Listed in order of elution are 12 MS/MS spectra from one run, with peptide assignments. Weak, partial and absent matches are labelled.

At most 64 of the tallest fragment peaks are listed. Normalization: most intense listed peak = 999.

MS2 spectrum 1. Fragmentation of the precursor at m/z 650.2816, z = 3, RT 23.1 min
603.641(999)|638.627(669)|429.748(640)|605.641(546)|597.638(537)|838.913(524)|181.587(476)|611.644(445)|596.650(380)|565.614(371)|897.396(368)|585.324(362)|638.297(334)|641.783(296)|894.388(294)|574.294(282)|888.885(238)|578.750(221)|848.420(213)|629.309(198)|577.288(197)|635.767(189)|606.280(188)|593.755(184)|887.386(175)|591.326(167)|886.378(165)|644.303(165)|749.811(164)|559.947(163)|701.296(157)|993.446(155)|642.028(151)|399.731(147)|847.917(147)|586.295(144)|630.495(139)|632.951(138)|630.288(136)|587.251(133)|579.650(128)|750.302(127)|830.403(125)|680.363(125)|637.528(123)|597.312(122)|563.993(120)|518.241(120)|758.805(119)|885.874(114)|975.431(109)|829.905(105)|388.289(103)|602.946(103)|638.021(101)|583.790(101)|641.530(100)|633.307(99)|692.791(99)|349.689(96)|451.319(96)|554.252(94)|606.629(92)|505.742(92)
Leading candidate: (tmtpro)-YHNNC(cam)NTS(ph)PSNTR
Conf.: fair
Also possible: (tmtpro)-YHNNC(cam)NT(ph)SPSNTR (speculative)
The doubt is over which residue is modified.
Protein match: ATPase AAA-type core domain-containing protein (PF3D7_0503200, Q8I469)
Assignments (first sequence): y5 = 574.294 | b5 = 993.446 | b6++ = 554.252 | b5-H2O = 975.431

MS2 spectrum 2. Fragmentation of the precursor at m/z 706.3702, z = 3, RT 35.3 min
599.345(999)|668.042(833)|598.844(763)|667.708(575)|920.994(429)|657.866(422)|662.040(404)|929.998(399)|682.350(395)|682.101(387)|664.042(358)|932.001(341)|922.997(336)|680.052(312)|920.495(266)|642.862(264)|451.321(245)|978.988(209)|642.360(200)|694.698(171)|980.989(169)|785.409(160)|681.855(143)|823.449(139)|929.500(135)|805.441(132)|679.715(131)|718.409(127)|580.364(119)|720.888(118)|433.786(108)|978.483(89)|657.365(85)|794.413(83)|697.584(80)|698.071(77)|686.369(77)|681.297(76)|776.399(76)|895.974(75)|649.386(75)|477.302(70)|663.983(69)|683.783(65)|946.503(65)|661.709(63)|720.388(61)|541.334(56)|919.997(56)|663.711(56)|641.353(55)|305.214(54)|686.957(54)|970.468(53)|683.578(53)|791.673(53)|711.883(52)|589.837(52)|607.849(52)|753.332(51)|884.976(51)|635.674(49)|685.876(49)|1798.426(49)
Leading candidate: (tmtpro)-K(tmtpro)ESQDSSS(ph)EK(tmtpro)
Conf.: good
Chemical formula: C67[13C]21H149N16[15N]6O34P; Precursor mass error: +0.8 ppm; Intensity explained: 27%; Protein match: Erythrocyte membrane protein 3 (PF3D7_0201900, O96124); Stretches of unproven order: K1-E2
Assignments: y1 = 451.321 | y2 = 580.364 | b2++ = 433.786 | b3++ = 477.302 | b4++ = 541.334 | b5++ = 598.844 | b6++ = 642.360 | b7++ = 685.876 | y3-H3PO4 = 649.386 | y5-H3PO4 = 823.449 | b5-H2O++ = 589.837 | b8-H3PO4++ = 720.388 | intact tag = 305.214 | b5++ iso1 = 599.345 | b6++ iso1 = 642.862

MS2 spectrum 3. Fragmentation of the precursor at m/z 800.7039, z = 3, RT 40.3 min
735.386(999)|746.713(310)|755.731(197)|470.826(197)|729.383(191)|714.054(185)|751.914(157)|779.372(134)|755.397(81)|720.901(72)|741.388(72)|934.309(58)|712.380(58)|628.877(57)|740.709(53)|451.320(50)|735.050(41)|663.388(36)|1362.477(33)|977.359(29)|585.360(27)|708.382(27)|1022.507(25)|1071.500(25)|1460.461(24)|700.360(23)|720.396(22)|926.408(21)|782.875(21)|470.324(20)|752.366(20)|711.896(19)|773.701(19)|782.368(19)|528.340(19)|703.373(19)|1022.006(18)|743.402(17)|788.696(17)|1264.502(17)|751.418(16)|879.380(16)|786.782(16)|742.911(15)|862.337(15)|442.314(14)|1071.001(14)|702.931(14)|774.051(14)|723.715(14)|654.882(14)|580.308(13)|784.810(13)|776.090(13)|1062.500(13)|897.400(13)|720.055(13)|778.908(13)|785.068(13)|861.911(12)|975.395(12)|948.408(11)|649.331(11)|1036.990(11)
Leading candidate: (tmtpro)-GM(ox)AS(ph)DDS(ph)SNDGK(tmtpro)K(tmtpro)
Conf.: good
Also possible: (tmtpro)-GM(ox)AS(ph)DDSS(ph)NDGK(tmtpro)K(tmtpro) (speculative)
The doubt is over which residue is modified.
Chemical formula: C73[13C]21H159N19[15N]6O40P2S; Precursor mass error: -0.0 ppm; Intensity explained: 23%; Protein match: TOM1-like protein, putative (PF3D7_1307700, Q8IEN8); Stretches of unproven order: G1-A3, S4-D5
Assignments (first sequence): y1 = 451.320 | y2++ = 442.314 | y3++ = 470.826 | y4++ = 528.340 | y5++ = 585.360 | y6++ = 628.877 | y7++ = 712.380 | b3 = 580.308 | b5 = 862.337 | b6 = 977.359 | b10 = 1460.461 | b12++ = 975.395 | y7-H3PO4++ = 663.388 | y7-H2O++ = 703.373 | y8-H3PO4++ = 720.901 | y10-H3PO4++ = 861.911 | b4-H3PO4 = 649.331 | b6-H3PO4 = 879.380 | b10-H3PO4 = 1362.477 | b12-H3PO4++ = 926.408 | precursor-CH4SO+++ = 779.372

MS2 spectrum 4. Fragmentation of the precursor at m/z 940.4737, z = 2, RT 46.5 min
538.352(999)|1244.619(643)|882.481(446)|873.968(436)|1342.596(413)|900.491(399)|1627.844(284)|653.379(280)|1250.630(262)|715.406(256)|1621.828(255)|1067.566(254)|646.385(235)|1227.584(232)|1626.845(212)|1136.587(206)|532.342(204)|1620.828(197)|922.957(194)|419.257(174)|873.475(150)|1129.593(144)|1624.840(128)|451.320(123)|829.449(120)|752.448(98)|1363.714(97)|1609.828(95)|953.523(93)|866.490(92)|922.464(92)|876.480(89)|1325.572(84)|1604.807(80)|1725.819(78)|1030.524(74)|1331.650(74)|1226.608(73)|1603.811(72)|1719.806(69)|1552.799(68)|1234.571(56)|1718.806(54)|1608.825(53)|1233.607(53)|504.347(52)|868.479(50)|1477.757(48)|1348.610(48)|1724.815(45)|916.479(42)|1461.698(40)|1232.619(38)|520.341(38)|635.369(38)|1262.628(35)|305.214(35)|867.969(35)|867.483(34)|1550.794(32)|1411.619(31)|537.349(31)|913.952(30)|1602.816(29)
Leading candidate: (tmtpro)-NINS(ph)NSNVDSK(tmtpro)
Conf.: firm
Chemical formula: C62[13C]14H129N18[15N]4O30P; Precursor mass error: -0.3 ppm; Intensity explained: 56%; Protein match: Uncharacterized protein (PF3D7_1241500, Q8I514); Stretches of unproven order: none
Assignments: y1 = 451.320 | y2 = 538.352 | y3 = 653.379 | y4 = 752.448 | y5 = 866.490 | y6 = 953.523 | y7 = 1067.566 | y8 = 1234.571 | y9 = 1348.610 | y10 = 1461.698 | b1 = 419.257 | b2 = 532.342 | b3 = 646.385 | b9 = 1342.596 | y2-H2O = 520.341 | y3-H2O = 635.369 | y8-H3PO4 = 1136.587 | y9-H3PO4 = 1250.630 | y10-H3PO4 = 1363.714 | b4-H3PO4 = 715.406 | b5-H3PO4 = 829.449 | b6-H3PO4 = 916.479 | b7-H3PO4 = 1030.524 | b8-H3PO4 = 1129.593 | b9-H3PO4 = 1244.619 | b9-NH3 = 1325.572 | b10-H3PO4 = 1331.650 | b10-H2O = 1411.619 | a2 = 504.347 | intact tag = 305.214

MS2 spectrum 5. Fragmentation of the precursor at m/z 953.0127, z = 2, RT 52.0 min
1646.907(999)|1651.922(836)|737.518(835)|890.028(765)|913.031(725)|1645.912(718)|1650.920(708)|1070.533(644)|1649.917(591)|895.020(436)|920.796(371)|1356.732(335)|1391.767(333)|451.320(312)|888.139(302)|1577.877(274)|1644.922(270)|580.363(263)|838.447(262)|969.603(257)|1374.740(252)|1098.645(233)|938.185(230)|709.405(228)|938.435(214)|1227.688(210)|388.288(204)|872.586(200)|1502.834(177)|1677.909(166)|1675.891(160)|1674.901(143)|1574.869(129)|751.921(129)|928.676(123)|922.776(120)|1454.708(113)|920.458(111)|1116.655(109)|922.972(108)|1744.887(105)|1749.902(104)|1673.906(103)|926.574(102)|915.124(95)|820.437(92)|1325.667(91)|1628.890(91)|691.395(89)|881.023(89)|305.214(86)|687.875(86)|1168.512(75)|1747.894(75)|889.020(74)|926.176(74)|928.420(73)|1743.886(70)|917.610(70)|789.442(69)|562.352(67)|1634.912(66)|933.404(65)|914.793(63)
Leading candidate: (tmtpro)-K(tmtpro)YS(ph)EEEK(tmtpro)
Conf.: firm
Chemical formula: C63[13C]21H137N12[15N]6O28P; Precursor mass error: -0.3 ppm; Intensity explained: 28%; Protein match: EF-hand calcium-binding domain-containing protein, putative (PF3D7_1025000, Q8IJF4); Stretches of unproven order: Y2-S3
Assignments: y1 = 451.320 | y2 = 580.363 | y3 = 709.405 | y4 = 838.447 | y6 = 1168.512 | b1 = 737.518 | b5 = 1325.667 | b6 = 1454.708 | y2-H2O = 562.352 | y3-H2O = 691.395 | y4-H2O = 820.437 | y6-H3PO4 = 1070.533 | b3-H3PO4 = 969.603 | b4-H3PO4 = 1098.645 | b5-H3PO4 = 1227.688 | b6-H3PO4 = 1356.732 | a2 = 872.586 | intact tag = 305.214

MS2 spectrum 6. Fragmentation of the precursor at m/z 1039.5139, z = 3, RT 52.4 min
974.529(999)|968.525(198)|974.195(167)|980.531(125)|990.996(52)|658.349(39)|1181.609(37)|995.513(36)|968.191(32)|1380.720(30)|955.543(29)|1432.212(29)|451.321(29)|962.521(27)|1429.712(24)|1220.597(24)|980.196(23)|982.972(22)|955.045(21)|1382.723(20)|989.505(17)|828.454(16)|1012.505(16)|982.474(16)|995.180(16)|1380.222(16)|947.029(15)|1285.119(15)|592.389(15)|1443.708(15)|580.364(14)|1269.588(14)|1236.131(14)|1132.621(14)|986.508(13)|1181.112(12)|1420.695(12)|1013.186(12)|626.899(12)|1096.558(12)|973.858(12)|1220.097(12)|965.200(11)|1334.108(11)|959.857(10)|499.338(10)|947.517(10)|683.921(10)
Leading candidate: (tmtpro)-THDAVS(ph)DNNNSINS(ph)SVNK(tmtpro)K(tmtpro)
Conf.: fair
Also possible: (tmtpro)-THDAVS(ph)DNNNSINSS(ph)VNK(tmtpro)K(tmtpro) (speculative)
The doubt is over which residue is modified.
Protein match: phosphatidate phosphatase (PF3D7_0303200, O77317)
Assignments (first sequence): y1 = 451.321 | y3++ = 499.338 | y5++ = 592.389 | b3 = 658.349 | b5 = 828.454 | y6-H3PO4++ = 626.899 | y7-H3PO4++ = 683.921 | y12-H3PO4++ = 955.045 | y12-NH3++ = 995.513 | y16-H3PO4++ = 1181.112 | b7-H3PO4 = 1012.505 | y12-H3PO4++ iso1 = 955.543

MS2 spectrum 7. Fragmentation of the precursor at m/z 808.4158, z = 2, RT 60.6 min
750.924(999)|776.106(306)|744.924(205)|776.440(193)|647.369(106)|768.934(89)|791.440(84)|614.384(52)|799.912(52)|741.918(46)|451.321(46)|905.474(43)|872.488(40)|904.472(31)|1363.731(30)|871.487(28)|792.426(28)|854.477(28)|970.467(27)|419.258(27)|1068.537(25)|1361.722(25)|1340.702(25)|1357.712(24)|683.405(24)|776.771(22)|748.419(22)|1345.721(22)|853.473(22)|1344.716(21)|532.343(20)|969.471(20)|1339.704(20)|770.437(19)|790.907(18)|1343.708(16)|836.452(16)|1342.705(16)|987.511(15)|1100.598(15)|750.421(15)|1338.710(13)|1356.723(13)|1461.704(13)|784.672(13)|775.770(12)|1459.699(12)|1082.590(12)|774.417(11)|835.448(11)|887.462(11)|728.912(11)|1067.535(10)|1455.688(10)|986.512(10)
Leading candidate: (tmtpro)-NIDTSS(ph)YK(tmtpro)
Conf.: good
Chemical formula: C55[13C]14H113N12[15N]4O25P; Precursor mass error: +1.2 ppm; Intensity explained: 14%; Protein match: Phosphatidylinositol 4-kinase, putative (PF3D7_0419900, B9ZSJ6); Stretches of unproven order: none
Assignments: y1 = 451.321 | y2 = 614.384 | y5 = 969.471 | b1 = 419.258 | b2 = 532.343 | b3 = 647.369 | b4 = 748.419 | b5 = 835.448 | y3-H3PO4 = 683.405 | y4-H3PO4 = 770.437 | y5-H3PO4 = 871.487 | y6-H3PO4 = 986.512 | b6-H3PO4 = 904.472 | b7-H3PO4 = 1067.535

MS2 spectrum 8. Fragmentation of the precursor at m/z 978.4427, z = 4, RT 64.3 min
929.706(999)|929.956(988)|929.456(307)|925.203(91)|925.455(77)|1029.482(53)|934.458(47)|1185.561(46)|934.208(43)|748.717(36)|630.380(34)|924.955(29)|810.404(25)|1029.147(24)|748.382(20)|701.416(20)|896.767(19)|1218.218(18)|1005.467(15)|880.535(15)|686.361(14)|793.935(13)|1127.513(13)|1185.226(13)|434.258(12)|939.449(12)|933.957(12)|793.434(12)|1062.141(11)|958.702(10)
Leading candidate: (tmtpro)-EIT(ph)AS(ph)EEEEGEGEGEREGEEEEEK(tmtpro)K(tmtpro)
Conf.: good
Chemical formula: C136[13C]21H253N33[15N]6O71P2; Precursor mass error: +0.8 ppm; Intensity explained: 7%; Protein match: Heat shock protein 90 (PF3D7_0708400, Q8IC05); Stretches of unproven order: I2-E6, G10-E11, G12-E13, G14-E17, G18-K25
Assignments: y8++ = 793.434 | y12+++ = 686.361 | y14+++ = 748.382 | y16+++ = 810.404 | y19+++ = 939.449 | b1 = 434.258 | b3-H3PO4 = 630.380 | b4-H3PO4 = 701.416 | y14+++ iso1 = 748.717 | y8++ iso1 = 793.935

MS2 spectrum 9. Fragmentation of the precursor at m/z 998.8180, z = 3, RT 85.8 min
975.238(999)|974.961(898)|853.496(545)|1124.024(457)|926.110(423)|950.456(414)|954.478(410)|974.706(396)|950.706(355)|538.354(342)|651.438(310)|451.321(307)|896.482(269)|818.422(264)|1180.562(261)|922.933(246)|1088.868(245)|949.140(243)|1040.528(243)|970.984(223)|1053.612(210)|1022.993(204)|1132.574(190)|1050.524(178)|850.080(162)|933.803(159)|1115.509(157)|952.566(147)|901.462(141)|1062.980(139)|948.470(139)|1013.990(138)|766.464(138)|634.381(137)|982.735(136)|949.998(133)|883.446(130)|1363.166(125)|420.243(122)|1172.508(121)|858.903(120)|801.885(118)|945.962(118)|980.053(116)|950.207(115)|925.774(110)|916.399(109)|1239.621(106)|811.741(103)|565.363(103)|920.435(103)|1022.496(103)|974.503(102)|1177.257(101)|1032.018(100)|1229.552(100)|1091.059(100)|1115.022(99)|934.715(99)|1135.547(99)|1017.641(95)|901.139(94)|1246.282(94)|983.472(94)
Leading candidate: (tmtpro)-DTLS(ph)DSLNHSMNNQTVSDISK(tmtpro)
Conf.: good
Also possible: (tmtpro)-DTLSDS(ph)LNHSMNNQTVSDISK(tmtpro) (speculative); (tmtpro)-DT(ph)LSDSLNHSMNNQTVSDISK(tmtpro) (speculative)
The doubt is over which residue is modified.
Chemical formula: C108[13C]14H203N30[15N]4O48PS; Precursor mass error: +0.8 ppm; Intensity explained: 23%; Protein match: TOM1-like protein, putative (PF3D7_1307700, Q8IEN8); Stretches of unproven order: T2-D5, S6-Q14
Assignments (first sequence): y1 = 451.321 | y2 = 538.354 | y3 = 651.438 | y4 = 766.464 | y5 = 853.496 | y6 = 952.566 | y7 = 1053.612 | b1 = 420.243 | b5 = 916.399 | b18++ = 1172.508 | b5-H3PO4 = 818.422 | b8-H3PO4 = 1132.574 | b16-H3PO4++ = 1022.496 | b16-H3PO4++ iso1 = 1022.993

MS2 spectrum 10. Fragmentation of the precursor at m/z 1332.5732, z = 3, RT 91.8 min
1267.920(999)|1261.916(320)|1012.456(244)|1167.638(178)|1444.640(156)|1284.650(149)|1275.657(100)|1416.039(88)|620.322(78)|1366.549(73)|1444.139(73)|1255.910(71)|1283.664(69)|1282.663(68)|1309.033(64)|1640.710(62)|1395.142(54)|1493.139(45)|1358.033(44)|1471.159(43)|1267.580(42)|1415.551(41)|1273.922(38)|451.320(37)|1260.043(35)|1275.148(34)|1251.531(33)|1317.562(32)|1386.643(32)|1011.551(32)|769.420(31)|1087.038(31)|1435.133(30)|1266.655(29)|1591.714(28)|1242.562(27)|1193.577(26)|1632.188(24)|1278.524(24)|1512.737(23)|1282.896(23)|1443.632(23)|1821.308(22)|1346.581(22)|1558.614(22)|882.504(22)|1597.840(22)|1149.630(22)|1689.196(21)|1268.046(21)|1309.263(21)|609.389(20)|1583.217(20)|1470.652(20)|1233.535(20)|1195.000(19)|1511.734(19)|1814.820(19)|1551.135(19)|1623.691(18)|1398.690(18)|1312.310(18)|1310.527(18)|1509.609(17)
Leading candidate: (tmtpro)-AEDNYDGYNS(ph)SGS(ph)RYNNINDDGVELC(cam)GTK(tmtpro)
Conf.: speculative
Also possible: (tmtpro)-AEDNYDGYNS(ph)S(ph)GSRYNNINDDGVELC(cam)GTK(tmtpro) (speculative); (tmtpro)-AEDNYDGYNSS(ph)GS(ph)RYNNINDDGVELC(cam)GTK(tmtpro) (speculative); (tmtpro)-AEDNYDGYNSS(ph)GSRY(ph)NNINDDGVELC(cam)GTK(tmtpro) (speculative)
The doubt is over which residue is modified.
Assignments (first sequence): y1 = 451.320 | y3 = 609.389 | y4 = 769.420 | y5 = 882.504 | y6 = 1011.551 | y8 = 1167.638 | y9 = 1282.663 | y11 = 1511.734 | b3 = 620.322 | b6 = 1012.456 | b9 = 1346.581 | y8-H2O = 1149.630 | y23-H3PO4++ = 1443.632 | y9 iso1 = 1283.664 | y23-H3PO4++ iso1 = 1444.139 | y23-H3PO4++ iso2 = 1444.640 | y11 iso1 = 1512.737

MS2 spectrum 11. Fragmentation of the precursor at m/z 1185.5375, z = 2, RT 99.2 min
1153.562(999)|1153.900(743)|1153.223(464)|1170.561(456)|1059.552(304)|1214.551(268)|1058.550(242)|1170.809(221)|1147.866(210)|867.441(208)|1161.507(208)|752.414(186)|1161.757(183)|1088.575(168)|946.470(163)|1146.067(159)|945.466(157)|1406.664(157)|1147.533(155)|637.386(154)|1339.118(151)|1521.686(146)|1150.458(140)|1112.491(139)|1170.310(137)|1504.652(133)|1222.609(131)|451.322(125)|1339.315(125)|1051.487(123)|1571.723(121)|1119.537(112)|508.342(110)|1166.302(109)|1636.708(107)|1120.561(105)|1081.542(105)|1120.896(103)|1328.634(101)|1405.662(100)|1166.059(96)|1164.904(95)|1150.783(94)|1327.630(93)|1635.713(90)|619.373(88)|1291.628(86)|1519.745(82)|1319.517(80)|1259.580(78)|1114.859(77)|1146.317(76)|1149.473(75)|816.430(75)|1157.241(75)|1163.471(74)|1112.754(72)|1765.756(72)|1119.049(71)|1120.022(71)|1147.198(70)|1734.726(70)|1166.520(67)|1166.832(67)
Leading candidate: (tmtpro)-SFYNEIYS(ph)DDDEGK(tmtpro)
Conf.: firm
Chemical formula: C89[13C]14H151N18[15N]4O39P; Precursor mass error: +0.3 ppm; Intensity explained: 29%; Protein match: DNA endonuclease activator Ctp1 C-terminal domain-containing protein (PF3D7_1031300, Q8IJ92); Stretches of unproven order: S1-N4, S8-D9
Assignments: y1 = 451.322 | y2 = 508.342 | y3 = 637.386 | y4 = 752.414 | y5 = 867.441 | y7 = 1149.473 | b4 = 816.430 | b5 = 945.466 | b6 = 1058.550 | y3-H2O = 619.373 | y7-H3PO4 = 1051.487 | y8-H3PO4 = 1214.551 | y9-H3PO4 = 1327.630 | b9-H3PO4 = 1405.662 | b11-H3PO4 = 1635.713 | b5 iso1 = 946.470 | b6 iso1 = 1059.552 | y9-H3PO4 iso1 = 1328.634 | b9-H3PO4 iso1 = 1406.664 | b11-H3PO4 iso1 = 1636.708

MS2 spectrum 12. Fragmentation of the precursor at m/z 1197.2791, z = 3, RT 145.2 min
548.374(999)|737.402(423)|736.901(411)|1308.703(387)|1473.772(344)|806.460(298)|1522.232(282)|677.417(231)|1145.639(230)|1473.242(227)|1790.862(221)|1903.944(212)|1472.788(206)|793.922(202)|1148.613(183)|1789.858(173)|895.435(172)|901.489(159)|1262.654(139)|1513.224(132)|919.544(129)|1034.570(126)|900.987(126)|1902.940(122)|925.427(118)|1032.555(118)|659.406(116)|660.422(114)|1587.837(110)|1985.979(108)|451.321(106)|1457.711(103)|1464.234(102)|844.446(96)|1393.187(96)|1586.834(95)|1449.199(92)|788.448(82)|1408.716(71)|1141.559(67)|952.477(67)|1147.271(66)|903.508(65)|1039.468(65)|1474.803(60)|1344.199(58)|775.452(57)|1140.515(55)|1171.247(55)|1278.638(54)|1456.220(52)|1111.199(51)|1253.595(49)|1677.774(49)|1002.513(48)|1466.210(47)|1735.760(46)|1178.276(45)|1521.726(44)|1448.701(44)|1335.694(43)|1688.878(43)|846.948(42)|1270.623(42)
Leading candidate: (tmtpro)-EIIDQELYSS(ph)NLLTNPLNNDIEEPK(tmtpro)
Conf.: tentative
Also possible: (tmtpro)-EIIDQELY(ph)SSNLLTNPLNNDIEEPK(tmtpro) (speculative); (tmtpro)-EIIDQELYS(ph)SNLLTNPLNNDIEEPK(tmtpro) (speculative)
The doubt is over which residue is modified.
Protein match: AP2 domain transcription factor, putative (PF3D7_0613800, C6KSY0)
Assignments (first sequence): y1 = 451.321 | y2 = 548.374 | y3 = 677.417 | y4 = 806.460 | y5 = 919.544 | y6 = 1034.570 | y7 = 1148.613 | y8 = 1262.654 | y10 = 1472.788 | y10++ = 736.901 | y11 = 1586.834 | y11++ = 793.922 | y12++ = 844.446 | y13++ = 900.987 | y17++ = 1141.559 | b3 = 660.422 | b4 = 775.452 | b5 = 903.508 | b6 = 1032.555 | b7 = 1145.639 | b8 = 1308.703 | b12 = 1789.858 | b13 = 1902.940 | y3-H2O = 659.406 | y4-H2O = 788.448 | y19-H2O++ = 1270.623 | b14-H2O = 1985.979 | y10++ iso1 = 737.402 | y13++ iso1 = 901.489 | y11 iso1 = 1587.837 | b12 iso1 = 1790.862 | b13 iso1 = 1903.944

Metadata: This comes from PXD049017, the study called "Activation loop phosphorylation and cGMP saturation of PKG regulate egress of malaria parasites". The sample originates from Plasmodium falciparum 3D7. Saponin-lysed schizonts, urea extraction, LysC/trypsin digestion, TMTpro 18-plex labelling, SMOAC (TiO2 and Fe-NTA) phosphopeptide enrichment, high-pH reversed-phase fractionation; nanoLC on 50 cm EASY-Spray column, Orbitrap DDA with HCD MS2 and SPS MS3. Digested with trypsin. Run on Orbitrap Eclipse, fragmented with CID.